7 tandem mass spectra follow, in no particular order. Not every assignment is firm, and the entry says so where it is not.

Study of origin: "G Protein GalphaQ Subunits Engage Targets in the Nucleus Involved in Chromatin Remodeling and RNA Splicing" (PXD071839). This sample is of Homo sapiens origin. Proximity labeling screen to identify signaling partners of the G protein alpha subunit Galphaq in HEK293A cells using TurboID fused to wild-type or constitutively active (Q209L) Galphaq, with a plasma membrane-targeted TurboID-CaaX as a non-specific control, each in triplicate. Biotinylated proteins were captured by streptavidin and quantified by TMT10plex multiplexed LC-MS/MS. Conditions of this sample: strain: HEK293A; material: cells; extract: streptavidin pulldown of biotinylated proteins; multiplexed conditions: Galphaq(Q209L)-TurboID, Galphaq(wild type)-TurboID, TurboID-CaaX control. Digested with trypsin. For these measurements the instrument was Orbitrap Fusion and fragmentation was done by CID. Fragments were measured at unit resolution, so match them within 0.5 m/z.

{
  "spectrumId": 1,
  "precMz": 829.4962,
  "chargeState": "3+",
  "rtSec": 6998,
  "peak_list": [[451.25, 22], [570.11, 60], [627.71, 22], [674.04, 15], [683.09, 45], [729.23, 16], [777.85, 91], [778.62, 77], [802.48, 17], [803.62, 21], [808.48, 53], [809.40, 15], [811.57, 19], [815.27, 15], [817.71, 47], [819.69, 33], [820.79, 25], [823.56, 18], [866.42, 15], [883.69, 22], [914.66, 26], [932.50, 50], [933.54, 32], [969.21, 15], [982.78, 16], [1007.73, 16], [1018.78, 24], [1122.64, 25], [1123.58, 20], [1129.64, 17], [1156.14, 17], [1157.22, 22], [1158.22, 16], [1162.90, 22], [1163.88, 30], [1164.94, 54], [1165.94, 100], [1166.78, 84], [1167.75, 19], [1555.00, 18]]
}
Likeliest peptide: no confident match

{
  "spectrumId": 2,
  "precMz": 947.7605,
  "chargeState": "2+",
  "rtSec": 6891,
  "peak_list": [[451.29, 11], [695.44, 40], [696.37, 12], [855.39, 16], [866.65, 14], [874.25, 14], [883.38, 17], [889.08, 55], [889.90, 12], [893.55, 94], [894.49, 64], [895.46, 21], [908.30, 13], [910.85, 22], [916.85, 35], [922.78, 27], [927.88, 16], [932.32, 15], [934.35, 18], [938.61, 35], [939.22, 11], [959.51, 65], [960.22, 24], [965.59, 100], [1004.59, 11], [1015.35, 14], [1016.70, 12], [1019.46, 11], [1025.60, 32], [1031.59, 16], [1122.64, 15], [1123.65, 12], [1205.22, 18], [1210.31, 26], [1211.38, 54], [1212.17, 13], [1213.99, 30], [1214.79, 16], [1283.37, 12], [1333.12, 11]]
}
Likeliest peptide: unassigned

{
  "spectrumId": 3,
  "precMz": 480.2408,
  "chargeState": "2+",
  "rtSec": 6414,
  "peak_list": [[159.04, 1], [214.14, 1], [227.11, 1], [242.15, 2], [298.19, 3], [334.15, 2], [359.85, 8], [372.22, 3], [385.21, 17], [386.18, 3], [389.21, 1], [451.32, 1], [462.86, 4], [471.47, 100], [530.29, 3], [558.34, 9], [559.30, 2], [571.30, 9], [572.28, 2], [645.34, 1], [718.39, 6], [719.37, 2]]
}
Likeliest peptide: no confident match

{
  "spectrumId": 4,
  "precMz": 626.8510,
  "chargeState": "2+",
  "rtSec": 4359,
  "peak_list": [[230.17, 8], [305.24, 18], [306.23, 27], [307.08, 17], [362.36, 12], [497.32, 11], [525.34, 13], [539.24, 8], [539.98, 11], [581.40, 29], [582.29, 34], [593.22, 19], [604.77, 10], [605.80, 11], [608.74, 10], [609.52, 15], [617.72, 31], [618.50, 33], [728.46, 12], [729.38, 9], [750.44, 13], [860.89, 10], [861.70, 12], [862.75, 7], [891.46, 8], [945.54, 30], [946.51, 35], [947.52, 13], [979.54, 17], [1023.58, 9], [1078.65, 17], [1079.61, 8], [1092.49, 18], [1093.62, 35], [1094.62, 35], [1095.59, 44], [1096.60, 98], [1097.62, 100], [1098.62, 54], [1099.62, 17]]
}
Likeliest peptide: (tmtpro)-GYGPATQVR
Confidence in the match: 0.90
Alternatives: none found
Peak identities: b1 362.36, a2 497.32, b2 525.34, b3 582.29, prec-H2O(2+) 617.72, y7 728.46, b5 750.44, y8 891.46, b7 979.54, b8 1078.65, b8 13C 1079.61

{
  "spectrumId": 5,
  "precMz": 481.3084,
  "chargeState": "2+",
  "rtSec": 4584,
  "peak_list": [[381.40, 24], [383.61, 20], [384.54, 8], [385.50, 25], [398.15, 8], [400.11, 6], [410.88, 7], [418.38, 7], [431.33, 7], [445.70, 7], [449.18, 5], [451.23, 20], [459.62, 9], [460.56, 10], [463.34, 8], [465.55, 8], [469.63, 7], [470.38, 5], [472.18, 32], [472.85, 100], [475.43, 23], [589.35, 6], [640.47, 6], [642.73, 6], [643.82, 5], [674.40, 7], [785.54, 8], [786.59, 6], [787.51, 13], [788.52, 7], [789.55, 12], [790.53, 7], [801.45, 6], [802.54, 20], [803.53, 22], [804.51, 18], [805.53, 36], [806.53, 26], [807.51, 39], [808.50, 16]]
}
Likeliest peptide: none found

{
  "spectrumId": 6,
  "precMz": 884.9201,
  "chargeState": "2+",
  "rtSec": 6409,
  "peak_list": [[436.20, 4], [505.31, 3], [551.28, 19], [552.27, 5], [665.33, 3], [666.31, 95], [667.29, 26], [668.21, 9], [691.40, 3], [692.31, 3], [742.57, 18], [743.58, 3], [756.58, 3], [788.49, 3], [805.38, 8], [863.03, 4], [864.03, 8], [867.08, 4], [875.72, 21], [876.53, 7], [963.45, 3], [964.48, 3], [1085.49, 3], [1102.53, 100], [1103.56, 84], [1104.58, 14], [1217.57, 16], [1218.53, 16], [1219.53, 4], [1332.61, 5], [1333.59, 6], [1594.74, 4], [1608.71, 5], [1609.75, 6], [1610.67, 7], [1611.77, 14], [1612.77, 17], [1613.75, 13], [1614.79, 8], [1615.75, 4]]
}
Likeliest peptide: no confident match

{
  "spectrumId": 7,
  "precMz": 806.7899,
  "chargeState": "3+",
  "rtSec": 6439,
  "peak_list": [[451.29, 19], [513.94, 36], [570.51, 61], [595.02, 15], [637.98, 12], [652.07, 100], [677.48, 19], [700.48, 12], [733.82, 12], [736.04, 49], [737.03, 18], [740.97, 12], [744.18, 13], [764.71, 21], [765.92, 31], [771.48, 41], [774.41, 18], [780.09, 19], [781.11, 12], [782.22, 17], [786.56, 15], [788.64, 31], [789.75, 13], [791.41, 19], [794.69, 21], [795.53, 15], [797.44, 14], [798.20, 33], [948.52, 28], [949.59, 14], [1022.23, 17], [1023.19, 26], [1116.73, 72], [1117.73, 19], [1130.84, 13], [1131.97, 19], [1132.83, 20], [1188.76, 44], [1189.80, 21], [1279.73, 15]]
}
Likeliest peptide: (tmtpro)-LTIQEHLYPAPSSPEK(tmtpro)
Confidence in the match: 0.95
Alternatives: none found
Peak identities: y1 451.29, b6(2+) 513.94, b7(2+) 570.51, b8(2+) 652.07, y3 677.48, b9(2+) 700.48, b10(2+) 736.04, y11(2+) 765.92, y6 948.52, y6 13C 949.59, y8 1116.73, y8 13C 1117.73, y9 1279.73